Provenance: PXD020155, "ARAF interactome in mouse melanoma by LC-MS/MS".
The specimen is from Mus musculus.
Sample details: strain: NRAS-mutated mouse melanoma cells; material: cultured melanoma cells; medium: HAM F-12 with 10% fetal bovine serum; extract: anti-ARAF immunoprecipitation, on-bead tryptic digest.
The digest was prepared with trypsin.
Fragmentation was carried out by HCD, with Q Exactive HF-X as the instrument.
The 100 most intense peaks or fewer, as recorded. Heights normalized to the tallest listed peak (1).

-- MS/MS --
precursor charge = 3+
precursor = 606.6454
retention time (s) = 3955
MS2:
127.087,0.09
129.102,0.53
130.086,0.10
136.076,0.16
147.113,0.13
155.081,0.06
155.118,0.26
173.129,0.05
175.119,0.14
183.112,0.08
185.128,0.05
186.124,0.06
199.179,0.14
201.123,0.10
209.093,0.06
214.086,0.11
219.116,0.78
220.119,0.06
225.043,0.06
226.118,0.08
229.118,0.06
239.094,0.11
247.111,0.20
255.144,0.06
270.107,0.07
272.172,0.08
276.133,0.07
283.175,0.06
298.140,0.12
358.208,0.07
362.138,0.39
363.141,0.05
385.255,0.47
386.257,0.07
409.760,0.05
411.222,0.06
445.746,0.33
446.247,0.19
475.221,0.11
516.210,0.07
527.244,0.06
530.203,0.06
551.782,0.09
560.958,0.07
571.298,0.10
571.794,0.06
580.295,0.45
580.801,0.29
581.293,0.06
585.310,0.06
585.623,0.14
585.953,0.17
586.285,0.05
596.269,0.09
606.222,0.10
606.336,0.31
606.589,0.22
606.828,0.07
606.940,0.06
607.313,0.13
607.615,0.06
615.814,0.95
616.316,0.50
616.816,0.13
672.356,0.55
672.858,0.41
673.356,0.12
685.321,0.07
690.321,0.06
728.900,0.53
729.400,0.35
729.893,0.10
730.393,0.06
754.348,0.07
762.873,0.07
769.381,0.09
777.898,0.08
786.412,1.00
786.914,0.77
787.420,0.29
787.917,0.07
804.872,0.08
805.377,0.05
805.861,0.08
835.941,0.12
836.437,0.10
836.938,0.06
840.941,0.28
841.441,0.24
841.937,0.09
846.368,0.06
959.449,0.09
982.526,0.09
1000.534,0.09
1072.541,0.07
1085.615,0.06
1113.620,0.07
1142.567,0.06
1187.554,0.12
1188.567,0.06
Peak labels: int GP-CO (127.09), Y immonium (136.08), int GP (155.08), y(1) (175.12), b(2)-CH4SO (183.11), int LA (185.13), int DL-CO (201.12), a(2) (219.12), a(2) isotope (220.12), int AGP (226.12), int DL (229.12), b(2) (247.11), y(2)-NH3 (255.14), int GPD (270.11), y(2) (272.17), b(3)-CH4SO (298.14), b(3) (362.14), b(3) isotope (363.14), y(3) (385.26), y(3) isotope (386.26), b(4)-CH4SO (411.22), y(7)++ (445.75), y(7)++ isotope (446.25), b(4) (475.22), y(9)++ (551.78), y(10)++ (580.30), y(10)++ isotope (580.80), p-CH4SO+++ (585.31), y(11)++ (615.81), y(11)++ isotope (616.32), y(11)++ 2nd isotope (616.82), y(12)++ (672.36), y(12)++ isotope (672.86), y(12)++ 2nd isotope (673.36), y(13)++ (728.90), y(13)++ isotope (729.40), y(14)-NH3++ (777.90), y(14)++ (786.41), y(14)++ isotope (786.91), y(14)++ 2nd isotope (787.42), y(14)++ 3rd isotope (787.92), y(15)++ (835.94), y(15)++ isotope (836.44), y(15)++ 2nd isotope (836.94), y(10)-NH3 (1142.57)
ID: M[+15.9949]VDLLAGPDAYRDLPR
How sure: 99%
Mods: oxidation on M1; Matched intensity: 65%; Backbone bonds with an ion: 11 of 15; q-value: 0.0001; From protein: Mitochondrial tRNA methylthiotransferase CDK5RAP1 (Cdk5rap1, Q8BTW8); Observed mass: 1816.914 Da; Stretches of unproven order: P8-D9, A10-D13